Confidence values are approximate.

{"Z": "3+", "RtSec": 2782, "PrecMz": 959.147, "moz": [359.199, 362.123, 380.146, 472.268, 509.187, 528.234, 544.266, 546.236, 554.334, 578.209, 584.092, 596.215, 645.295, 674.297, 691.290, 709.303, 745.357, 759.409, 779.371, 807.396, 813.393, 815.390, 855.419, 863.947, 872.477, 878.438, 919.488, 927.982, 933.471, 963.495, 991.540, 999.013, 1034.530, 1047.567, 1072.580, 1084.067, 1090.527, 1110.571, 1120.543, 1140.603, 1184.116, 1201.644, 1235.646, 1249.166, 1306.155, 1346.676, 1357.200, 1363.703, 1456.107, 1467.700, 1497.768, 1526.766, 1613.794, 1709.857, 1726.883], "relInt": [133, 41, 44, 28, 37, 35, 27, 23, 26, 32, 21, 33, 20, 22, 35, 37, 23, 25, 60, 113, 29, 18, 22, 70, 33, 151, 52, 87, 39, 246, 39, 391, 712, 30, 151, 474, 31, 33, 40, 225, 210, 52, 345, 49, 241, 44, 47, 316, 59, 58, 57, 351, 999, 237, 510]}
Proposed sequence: YTDESLVAAAQLSYQYISD[Dehydrated]RFLPDK [likely] / YTDESLVAAAQLSYQYIS[Dehydrated]DRFLPDK [unlikely]
Too few site-determining ions to place the modification firmly.
Assignments for the first candidate: 359.20 (y3), 380.15 (b3), 509.19 (b4), 578.21 (b5-H2O), 596.22 (b5), 691.29 (b6-H2O), 709.30 (b6), 807.40 (y13++), 855.42 (y14-NH3++), 863.95 (y14++), 872.48 (y7), 927.98 (y15++), 963.50 (y16++), 999.01 (y17++), 1034.53 (y18++), 1072.58 (y9), 1084.07 (y19++), 1120.54 (b20-NH3++), 1140.60 (y20++), 1184.12 (y21++), 1235.65 (y10), 1306.16 (y23++), 1346.68 (y11-NH3), 1363.70 (y11), 1526.77 (y12), 1613.79 (y13), 1709.86 (y14-NH3), 1726.88 (y14)

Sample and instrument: The sample under study is from Arabidopsis thaliana. In vivo substrate trapping of the chloroplast chaperone CLPC1 in Arabidopsis thaliana. Rosette leaf extracts from plants expressing STREPII-tagged CLPC1 wild type or a Walker B trap mutant were affinity purified and analysed by gel-slice LC-MS/MS to find enriched interactors. Conditions of this sample: material: rosette leaf, StrepTactin affinity eluate. Proteins were proteolysed with trypsin. MS instrument: Q Exactive.